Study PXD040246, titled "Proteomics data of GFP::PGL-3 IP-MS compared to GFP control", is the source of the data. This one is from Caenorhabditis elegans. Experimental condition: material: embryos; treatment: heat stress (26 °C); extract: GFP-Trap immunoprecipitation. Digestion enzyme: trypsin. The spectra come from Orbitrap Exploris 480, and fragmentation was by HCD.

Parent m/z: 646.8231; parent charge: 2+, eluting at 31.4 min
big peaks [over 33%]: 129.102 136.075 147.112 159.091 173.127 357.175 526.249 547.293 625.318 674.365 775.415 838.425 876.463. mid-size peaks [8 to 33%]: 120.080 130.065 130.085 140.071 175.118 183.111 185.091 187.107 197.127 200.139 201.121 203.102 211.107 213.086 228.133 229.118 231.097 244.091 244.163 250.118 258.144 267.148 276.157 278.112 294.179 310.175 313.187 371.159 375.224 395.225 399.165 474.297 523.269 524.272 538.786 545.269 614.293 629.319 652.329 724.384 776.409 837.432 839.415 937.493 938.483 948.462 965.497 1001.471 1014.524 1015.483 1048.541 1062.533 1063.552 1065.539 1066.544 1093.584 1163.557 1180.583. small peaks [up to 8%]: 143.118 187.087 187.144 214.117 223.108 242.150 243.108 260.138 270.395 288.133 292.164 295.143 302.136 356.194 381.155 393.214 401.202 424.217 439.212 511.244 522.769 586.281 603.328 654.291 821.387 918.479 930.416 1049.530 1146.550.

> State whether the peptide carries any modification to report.
Negative.

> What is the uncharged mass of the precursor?
1291.632 Da [(m/z − 1.00728) × 2].

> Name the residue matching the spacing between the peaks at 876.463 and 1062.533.
Measured gap 186.070 versus residue mass 186.079: a match to tryptophan (W).

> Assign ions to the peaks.
147.112: y(1) +K
276.157: y(2) +E
375.224: y(3) +V
474.297: y(4) +V
603.328: y(5) +E
674.365: y(6) +A
775.415: y(7) +T
876.463: y(8) +T
1062.533: y(9) +W
231.097: b(2) +ET
1146.550: b(10)
129.102: y(1)-18
130.085: y(1)-17
258.144: y(2)-18
522.769: y(9)-18^2
523.269: y(9)-17^2
213.086: b(2)-18
399.165: b(3)-18
203.102: a(2)
401.202: internal TAEV
159.091: W immonium

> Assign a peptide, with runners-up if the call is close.
ETWTTAEVVEK
Confidence: 0.99